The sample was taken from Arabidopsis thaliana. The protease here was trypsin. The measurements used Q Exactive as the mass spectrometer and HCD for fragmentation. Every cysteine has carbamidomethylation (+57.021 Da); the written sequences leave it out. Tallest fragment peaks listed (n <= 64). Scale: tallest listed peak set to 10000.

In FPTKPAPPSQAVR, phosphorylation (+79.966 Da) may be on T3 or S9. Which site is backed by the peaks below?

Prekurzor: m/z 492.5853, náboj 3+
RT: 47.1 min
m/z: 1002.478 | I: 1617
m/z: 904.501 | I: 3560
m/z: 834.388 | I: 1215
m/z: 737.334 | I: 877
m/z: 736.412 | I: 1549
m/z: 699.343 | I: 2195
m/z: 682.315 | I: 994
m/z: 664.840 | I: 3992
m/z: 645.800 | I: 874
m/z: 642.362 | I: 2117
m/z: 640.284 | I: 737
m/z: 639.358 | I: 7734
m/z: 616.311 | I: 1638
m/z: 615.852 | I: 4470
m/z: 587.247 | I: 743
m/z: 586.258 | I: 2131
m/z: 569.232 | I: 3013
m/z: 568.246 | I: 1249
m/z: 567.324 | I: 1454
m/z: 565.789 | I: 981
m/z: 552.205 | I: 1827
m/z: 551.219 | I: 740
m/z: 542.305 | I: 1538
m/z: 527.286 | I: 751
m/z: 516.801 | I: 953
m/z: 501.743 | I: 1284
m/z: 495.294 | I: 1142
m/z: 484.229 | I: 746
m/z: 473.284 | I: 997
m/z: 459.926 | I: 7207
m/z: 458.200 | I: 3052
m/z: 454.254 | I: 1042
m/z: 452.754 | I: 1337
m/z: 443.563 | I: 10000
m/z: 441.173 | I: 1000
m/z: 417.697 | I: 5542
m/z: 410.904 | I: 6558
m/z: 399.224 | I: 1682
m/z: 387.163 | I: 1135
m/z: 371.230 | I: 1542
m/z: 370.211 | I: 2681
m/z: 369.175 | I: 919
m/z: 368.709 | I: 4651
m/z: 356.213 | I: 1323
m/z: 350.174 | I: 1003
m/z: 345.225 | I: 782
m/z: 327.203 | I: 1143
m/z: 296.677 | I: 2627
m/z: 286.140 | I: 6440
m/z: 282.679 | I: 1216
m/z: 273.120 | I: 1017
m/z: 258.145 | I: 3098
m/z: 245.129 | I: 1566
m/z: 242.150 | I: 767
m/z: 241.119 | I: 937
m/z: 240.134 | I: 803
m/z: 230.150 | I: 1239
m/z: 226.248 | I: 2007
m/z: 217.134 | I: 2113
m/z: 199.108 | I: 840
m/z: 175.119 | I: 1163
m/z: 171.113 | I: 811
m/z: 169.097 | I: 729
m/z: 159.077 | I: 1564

With the modification on S9 there is a fit to b7^2+ at 370.211, y7^2+ at 417.697 and b6 at 642.362; with it on T3 there is not. It sits on S9: FPTKPAPPS[Phospho]QAVR.

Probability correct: 99%
Ions assigned: 443.56 (y12^3+), 639.36 (y6-H3PO4), 459.93 (parent-H3PO4^3+), 417.70 (y7^2+), 368.71 (y7-H3PO4^2+), 615.85 (y12-H3PO4^2+), 664.84 (y12^2+), 904.50 (y9-H3PO4), 370.21 (b7^2+), 642.36 (b6), 217.13 (a2), 616.31 (y11^2+), 1002.48 (y9), 245.13 (b2), 736.41 (y7-H3PO4), 542.31 (y5-H3PO4), 567.32 (y11-H3PO4^2+), 452.75 (y9-H3PO4^2+), 501.74 (y9^2+), 230.15 (internal TK), 834.39 (y7), 175.12 (y1), 327.20 (internal PTK), 495.29 (internal PTKPA), 473.28 (y4), 565.79 (y10^2+), 516.80 (y10-H3PO4^2+), 369.18 (y6^2+), 737.33 (y6), 199.11 (internal PT), 171.11 (internal AV), 345.23 (y3), 640.28 (y5), 169.10 (internal PA)